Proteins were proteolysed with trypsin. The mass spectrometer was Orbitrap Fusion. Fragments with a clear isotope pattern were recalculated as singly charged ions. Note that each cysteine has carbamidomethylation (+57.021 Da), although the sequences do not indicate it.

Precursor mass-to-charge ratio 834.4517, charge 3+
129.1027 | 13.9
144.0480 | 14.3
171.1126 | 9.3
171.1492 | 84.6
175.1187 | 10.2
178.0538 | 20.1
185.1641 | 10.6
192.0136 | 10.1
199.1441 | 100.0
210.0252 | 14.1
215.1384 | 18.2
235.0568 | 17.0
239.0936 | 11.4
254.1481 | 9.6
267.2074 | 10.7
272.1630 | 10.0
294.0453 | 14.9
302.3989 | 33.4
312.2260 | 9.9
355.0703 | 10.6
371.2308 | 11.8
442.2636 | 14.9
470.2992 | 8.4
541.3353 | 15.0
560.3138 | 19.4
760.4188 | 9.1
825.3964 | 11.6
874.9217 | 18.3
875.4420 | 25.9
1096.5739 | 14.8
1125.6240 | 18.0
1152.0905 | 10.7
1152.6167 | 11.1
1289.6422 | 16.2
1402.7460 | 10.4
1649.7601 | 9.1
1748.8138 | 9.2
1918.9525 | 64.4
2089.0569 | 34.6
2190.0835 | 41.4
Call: VVITGLGIVSCLGNDKDTVSANLR, 99%
Chemical formula: C106H185N31O36S
Precursor error: +0.5 ppm
Backbone bonds with an ion: 13 of 23
Residues the ladder does not order: G7-I8, S10-C11, G13-K16, T18-V19, S20-L23
Interpreted peaks:
129.1027 | 13.9 = ?
144.0480 | 14.3 = ?
171.1126 | 9.3 = internal-GL
171.1492 | 84.6 = a2
175.1187 | 10.2 = y1
178.0538 | 20.1 = ?
185.1641 | 10.6 = ?
192.0136 | 10.1 = ?
199.1441 | 100.0 = b2
210.0252 | 14.1 = ?
215.1384 | 18.2 = internal-IT
235.0568 | 17.0 = ?
239.0936 | 11.4 = ?
254.1481 | 9.6 = ?
267.2074 | 10.7 = ?
272.1630 | 10.0 = ?
294.0453 | 14.9 = ?
302.3989 | 33.4 = ?
312.2260 | 9.9 = b3
355.0703 | 10.6 = ?
371.2308 | 11.8 = ?
442.2636 | 14.9 = ?
470.2992 | 8.4 = b5
541.3353 | 15.0 = ?
560.3138 | 19.4 = y5
760.4188 | 9.1 = y7
825.3964 | 11.6 = y15++
874.9217 | 18.3 = y16++
875.4420 | 25.9 = y8
1096.5739 | 14.8 = ?
1125.6240 | 18.0 = ?
1152.0905 | 10.7 = y22++
1152.6167 | 11.1 = ?
1289.6422 | 16.2 = y12
1402.7460 | 10.4 = y13
1649.7601 | 9.1 = y15
1748.8138 | 9.2 = y16
1918.9525 | 64.4 = y18
2089.0569 | 34.6 = y20
2190.0835 | 41.4 = y21